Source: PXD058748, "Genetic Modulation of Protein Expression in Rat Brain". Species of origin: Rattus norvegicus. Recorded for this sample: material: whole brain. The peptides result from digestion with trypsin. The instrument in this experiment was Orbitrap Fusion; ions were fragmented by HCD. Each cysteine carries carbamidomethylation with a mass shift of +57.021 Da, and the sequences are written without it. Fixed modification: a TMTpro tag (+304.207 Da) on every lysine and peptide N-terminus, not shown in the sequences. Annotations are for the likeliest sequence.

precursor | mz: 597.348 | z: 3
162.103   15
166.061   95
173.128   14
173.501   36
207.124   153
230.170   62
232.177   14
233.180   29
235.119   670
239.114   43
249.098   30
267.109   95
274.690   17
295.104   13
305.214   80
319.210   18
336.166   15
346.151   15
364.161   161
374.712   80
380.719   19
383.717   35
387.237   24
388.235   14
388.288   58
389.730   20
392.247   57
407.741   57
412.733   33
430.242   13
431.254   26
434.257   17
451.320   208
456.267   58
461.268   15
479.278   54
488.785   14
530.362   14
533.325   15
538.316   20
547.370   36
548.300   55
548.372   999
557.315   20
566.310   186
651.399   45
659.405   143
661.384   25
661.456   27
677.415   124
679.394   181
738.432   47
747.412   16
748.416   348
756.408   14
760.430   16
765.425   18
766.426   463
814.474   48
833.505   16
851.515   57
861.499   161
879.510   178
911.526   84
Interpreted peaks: 451.320 -> y1 +K, 548.372 -> y2 +P, 274.690 -> y2++, 677.415 -> y3 +E, 814.474 -> y4 +H, 407.741 -> y4++, 911.526 -> y5 +P, 456.267 -> y5++, 392.247 -> b1 +S, 479.278 -> b2 +S, 566.310 -> b3 +S, 679.394 -> b4 +L, 766.426 -> b5 +S, 879.510 -> b6 +I, 557.315 -> b8++ +PH, 530.362 -> y2-H2O, 659.405 -> y3-H2O, 461.268 -> b2-H2O, 548.300 -> b3-H2O, 661.384 -> b4-H2O, 748.416 -> b5-H2O, 861.499 -> b6-H2O, 538.316 -> a3, 651.399 -> a4, 738.432 -> a5, 851.515 -> a6, 207.124 -> int PH-CO, 235.119 -> int PH, 239.114 -> int HE-CO, 249.098 -> int HE-H2O, 267.109 -> int HE, 346.151 -> int PHE-H2O, 364.161 -> int PHE, 305.214 -> tag ion
Leading candidate: SSSLSIPHEPK (near certain)
Chemical formula: C67[13C]14H134N16[15N]4O24; Calculated mass: 1789.0231 Da; Bond coverage: 10 of 10; Residues the ladder does not order: none